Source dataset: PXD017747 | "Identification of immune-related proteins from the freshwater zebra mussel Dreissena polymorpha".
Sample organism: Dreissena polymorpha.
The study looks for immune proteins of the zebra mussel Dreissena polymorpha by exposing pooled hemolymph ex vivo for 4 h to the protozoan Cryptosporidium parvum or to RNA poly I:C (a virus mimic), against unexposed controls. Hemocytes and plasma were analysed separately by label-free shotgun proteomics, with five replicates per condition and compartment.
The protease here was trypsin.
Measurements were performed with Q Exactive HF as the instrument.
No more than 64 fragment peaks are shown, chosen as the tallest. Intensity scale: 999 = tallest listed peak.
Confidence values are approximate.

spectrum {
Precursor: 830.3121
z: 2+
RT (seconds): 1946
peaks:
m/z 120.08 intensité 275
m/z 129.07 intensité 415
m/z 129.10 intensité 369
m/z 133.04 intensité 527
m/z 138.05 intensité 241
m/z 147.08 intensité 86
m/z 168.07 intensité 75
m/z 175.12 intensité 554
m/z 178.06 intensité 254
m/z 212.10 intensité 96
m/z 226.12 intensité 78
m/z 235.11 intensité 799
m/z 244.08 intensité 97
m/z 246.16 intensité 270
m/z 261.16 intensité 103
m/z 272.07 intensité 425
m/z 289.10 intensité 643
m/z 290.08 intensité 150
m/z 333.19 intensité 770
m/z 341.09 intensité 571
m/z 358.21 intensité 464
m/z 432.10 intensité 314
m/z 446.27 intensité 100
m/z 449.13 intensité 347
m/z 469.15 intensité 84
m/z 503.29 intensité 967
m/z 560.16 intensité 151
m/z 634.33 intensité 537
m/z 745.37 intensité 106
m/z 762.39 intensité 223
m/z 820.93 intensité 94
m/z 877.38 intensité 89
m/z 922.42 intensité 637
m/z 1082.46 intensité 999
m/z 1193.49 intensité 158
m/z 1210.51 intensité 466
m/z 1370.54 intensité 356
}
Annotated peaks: y1 +R = 175.12, y2 +A = 246.16, y3 +S = 333.19, y4 +L = 446.27, y5 +G = 503.29, y7 +QM = 762.39, y8 +C[+57.0215] = 922.42, y9 +C[+57.0215] = 1082.46, y10 +Q = 1210.51, y11 +C[+57.0215] = 1370.54, b2 +EC[+57.0215] = 290.08, y7-NH3 = 745.37, y10-NH3 = 1193.49, b2-H2O = 272.07, b3-H2O = 432.10, b4-H2O = 560.16, int. C[+57.0215]Q = 289.10, int. C[+57.0215]C[+57.0215]Q = 449.13, immonium C(cam) = 133.04
Possible identities:
  EC[+57.0215]C[+57.0215]QC[+57.0215]C[+57.0215]QMGLSAR (0.99)
PTMs: carbamidomethylation on C2, carbamidomethylation on C3, carbamidomethylation on C5 and carbamidomethylation on C6
Formula: C60H102N22O23S5
Cleavages seen: 10 of 12
Organism: Dreissena polymorpha
Precursor neutral mass: 1658.610 Da
Order not fixed by the main ion series: E1-C2, Q7-M8